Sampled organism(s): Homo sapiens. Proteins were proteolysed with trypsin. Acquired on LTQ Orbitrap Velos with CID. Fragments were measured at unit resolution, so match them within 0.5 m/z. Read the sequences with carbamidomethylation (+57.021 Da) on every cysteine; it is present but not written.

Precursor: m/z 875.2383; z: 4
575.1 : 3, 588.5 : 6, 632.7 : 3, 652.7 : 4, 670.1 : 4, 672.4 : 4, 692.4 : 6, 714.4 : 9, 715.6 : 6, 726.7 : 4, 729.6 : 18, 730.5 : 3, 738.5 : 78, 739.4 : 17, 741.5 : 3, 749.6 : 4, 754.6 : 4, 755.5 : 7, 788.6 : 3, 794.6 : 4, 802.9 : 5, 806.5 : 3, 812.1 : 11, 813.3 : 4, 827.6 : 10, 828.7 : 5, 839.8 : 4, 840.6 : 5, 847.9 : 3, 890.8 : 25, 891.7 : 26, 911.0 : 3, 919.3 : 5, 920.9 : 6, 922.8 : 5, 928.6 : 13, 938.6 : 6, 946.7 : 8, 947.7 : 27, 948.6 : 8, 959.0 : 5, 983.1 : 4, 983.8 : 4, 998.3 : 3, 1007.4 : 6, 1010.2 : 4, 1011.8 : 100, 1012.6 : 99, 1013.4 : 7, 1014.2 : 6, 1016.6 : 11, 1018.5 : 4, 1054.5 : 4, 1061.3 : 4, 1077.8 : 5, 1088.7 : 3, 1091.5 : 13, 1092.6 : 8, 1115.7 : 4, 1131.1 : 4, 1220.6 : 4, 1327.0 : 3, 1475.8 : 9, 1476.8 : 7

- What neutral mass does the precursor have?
  3496.924 Da, which is the difference m/z − 1.00728 multiplied by 4.

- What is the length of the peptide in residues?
  Residues: 32.

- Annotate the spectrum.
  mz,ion
714.4,y6
827.6,y7 +I
928.6,y8 +T
1091.5,y9 +Y
1220.6,y10 +E
1475.8,y13 +PGT
738.5,y13^2
812.1,b15^2
947.7,b18^2 +TGL
1011.8,b19^2 +E
1016.6,b28^3
828.7,y7 isotope
1092.6,y9 isotope
1476.8,y13 isotope

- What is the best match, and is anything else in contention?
  EVVPR(+10)PR(+10)PGVTEATITGLEPGTEYTIYVIALK(+8)
Confidence in the match: 99%

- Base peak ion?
  Peak m/z 1011.8 -> b19^2: the first 19 residues (EVVPRPRPGVTEATITGLE), charge 2+.

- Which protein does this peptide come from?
  Fibronectin (FN1, P02751), residues 2037 to 2068.

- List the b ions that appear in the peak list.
  b15, b18, b19 and b28.

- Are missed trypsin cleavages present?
  None were missed.